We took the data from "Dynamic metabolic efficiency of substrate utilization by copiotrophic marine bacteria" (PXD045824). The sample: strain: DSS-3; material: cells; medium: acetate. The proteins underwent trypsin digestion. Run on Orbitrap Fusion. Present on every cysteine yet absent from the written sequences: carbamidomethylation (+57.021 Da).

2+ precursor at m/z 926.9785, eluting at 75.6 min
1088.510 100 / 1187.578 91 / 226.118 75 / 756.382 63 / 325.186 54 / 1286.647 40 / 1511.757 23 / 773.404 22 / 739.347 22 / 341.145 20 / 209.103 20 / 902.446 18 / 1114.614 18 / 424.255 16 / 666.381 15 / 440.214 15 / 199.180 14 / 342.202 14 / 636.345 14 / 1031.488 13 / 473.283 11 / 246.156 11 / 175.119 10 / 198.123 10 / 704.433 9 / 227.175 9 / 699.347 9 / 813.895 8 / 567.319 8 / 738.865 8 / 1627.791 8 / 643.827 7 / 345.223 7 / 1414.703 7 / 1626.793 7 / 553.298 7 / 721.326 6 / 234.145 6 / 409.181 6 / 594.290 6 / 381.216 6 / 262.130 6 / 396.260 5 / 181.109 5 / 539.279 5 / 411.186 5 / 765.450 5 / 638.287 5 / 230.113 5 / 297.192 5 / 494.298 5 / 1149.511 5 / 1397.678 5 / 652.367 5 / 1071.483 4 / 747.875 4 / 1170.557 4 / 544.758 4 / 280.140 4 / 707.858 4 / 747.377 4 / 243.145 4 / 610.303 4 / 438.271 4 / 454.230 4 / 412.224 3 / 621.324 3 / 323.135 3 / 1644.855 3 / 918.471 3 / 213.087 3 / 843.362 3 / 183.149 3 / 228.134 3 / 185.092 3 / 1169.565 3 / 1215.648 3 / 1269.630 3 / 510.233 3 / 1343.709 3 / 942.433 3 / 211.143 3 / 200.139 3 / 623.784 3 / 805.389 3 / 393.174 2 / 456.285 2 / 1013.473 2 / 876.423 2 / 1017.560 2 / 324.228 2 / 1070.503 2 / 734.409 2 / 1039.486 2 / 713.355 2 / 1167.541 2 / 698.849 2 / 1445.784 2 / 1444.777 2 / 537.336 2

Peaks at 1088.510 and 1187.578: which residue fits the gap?
The spacing of 99.068 matches valine (V), whose residue mass is 99.068.

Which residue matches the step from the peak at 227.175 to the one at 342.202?
The spacing comes out at 115.027. That corresponds to aspartate (D), residue mass 115.027.

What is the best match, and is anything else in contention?
ILDPQVVGEEHYQVAR (0.99)

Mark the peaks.
y(1)+ 175.12
internal DP-CO 185.09
internal PQ-CO 198.12
a(2)+ 199.18
internal QV-CO 200.14
internal DP 213.09
internal PQ 226.12
b(2)+ 227.18
internal QV 228.13
y(2)+ 246.16
internal PQV 325.19
internal DPQ 341.15
b(3)+ 342.20
y(3)+ 345.22
internal PQVV 424.26
internal DPQV 440.21
internal LDPQ 454.23
y(4)+ 473.28
y(9)++ 544.76
y(10)++ 594.29
y(5)+ 636.35
y(11)++ 643.83
b(6)+ 666.38
y(12)-H2O++ 698.85
y(12)-NH3++ 699.35
y(12)++ 707.86
y(13)-H2O++ 747.38
y(13)-NH3++ 747.88
y(13)++ 756.38
b(7)+ 765.45
y(6)+ 773.40
y(14)-NH3++ 805.39
y(14)++ 813.90
y(7)+ 902.45
parent-NH3++ 918.47
y(8)-H2O+ 1013.47
y(8)+ 1031.49
y(9)-H2O+ 1070.50
y(9)-NH3+ 1071.48
y(9)+ 1088.51
y(10)-H2O+ 1169.57
y(10)-NH3+ 1170.56
y(10)+ 1187.58
y(11)-NH3+ 1269.63
y(11)+ 1286.65
y(12)-NH3+ 1397.68
y(12)+ 1414.70
y(13)+ 1511.76
y(14)+ 1626.79
y(14)+ iso1 1627.79
Likely also present: HAAETGATPPSEPILFSK/2 at m/z 926.98, with b(2)+ 209.10, y(2)+ 234.15, b(3)+ 280.14, b(4)+ 409.18, y(4)+ 494.30, b(5)+ 510.23, b(7)+ 638.29, y(6)+ 704.43, y(9)+ 1017.56, y(10)+ 1114.61, b(12)+ 1149.51, y(13)+ 1343.71, y(16)+ 1644.86